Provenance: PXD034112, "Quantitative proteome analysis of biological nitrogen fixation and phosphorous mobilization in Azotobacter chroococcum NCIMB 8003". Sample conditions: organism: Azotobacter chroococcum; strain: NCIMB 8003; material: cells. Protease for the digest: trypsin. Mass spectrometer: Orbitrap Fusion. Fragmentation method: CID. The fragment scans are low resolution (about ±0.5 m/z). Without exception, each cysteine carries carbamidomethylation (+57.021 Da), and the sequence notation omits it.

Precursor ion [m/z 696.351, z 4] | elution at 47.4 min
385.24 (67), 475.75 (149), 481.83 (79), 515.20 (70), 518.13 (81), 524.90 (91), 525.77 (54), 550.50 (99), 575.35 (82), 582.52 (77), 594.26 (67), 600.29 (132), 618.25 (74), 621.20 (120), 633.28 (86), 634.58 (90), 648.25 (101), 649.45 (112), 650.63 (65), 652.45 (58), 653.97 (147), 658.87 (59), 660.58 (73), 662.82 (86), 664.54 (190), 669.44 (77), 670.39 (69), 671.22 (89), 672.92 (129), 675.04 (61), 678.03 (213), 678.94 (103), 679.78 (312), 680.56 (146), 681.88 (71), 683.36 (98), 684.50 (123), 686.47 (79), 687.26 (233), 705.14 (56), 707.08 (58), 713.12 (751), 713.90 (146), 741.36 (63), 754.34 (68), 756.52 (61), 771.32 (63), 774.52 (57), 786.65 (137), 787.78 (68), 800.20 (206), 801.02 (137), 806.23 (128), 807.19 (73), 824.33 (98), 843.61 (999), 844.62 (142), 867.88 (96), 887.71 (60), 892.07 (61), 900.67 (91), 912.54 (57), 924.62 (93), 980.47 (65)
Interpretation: YSDNGTSVSSVNFPEVALPSHPGKHR (prob. 0.90)
Modified residues: none
Formula: C121H184N36O40
Theoretical neutral mass: 2781.3471 Da
Intensity explained: 40%
Backbone bonds with an ion: 7 of 25
Measured neutral mass: 2781.375 Da
Order not fixed by the main ion series: Y1-V8, S9-V11, E15-V16, A17-H21, P22-R26
Peak labels: y13 3+ 475.75 | y14 3+ 524.90 | y10 2+ 550.50 | y5 594.26 | b6-NH3 621.20 | y18 3+ 653.97 | y12 2+ 664.54 | b13 2+ 679.78 | y13 2+ 713.12 | y14 2+ 786.65 | b8 824.33 | y15 2+ 843.61